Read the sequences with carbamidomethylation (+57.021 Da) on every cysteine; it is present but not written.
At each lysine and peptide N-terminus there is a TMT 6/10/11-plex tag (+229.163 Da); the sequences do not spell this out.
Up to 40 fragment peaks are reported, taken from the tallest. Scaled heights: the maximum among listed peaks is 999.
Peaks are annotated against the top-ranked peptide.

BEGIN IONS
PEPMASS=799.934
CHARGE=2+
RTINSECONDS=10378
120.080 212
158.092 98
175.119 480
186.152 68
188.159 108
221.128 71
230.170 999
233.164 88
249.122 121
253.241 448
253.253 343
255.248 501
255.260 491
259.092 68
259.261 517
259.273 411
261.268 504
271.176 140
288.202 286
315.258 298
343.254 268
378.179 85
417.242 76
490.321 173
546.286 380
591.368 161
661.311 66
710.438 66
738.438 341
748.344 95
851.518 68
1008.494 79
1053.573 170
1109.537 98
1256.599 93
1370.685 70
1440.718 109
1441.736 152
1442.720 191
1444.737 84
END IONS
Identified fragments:
m/z 120.08: immonium F
m/z 158.09: y1-NH3
m/z 175.12: y1
m/z 230.17: whole tag
m/z 271.18: y2-NH3
m/z 288.20: y2
m/z 315.26: a1
m/z 343.25: b1
m/z 417.24: y3
m/z 490.32: b2
m/z 546.29: y4
m/z 591.37: b3
m/z 661.31: y5
m/z 710.44: a4
m/z 738.44: b4
m/z 748.34: y6
m/z 851.52: b5
m/z 1008.49: y8
m/z 1053.57: b7
m/z 1109.54: y9
m/z 1256.60: y10
Proposed sequence: LFTFLSDEEIR [high]
Molecular formula: C71[13C]4H116N15[15N]O22; Calculated mass: 1597.8555 Da; Matched intensity: 51%; Species: Mytilus galloprovincialis; Observed mass: 1597.853 Da

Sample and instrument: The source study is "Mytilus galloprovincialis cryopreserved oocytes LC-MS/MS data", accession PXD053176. Origin (species): Mytilus galloprovincialis. The sample: material: oocytes; multiplexed conditions: seawater control, DMSO 1.5 M, ethylene glycol 1.5 M, each cryoprotectant with flash freezing or monitored slow freezing; fraction: 5. Proteolysis: trypsin. MS used: LTQ Orbitrap Elite.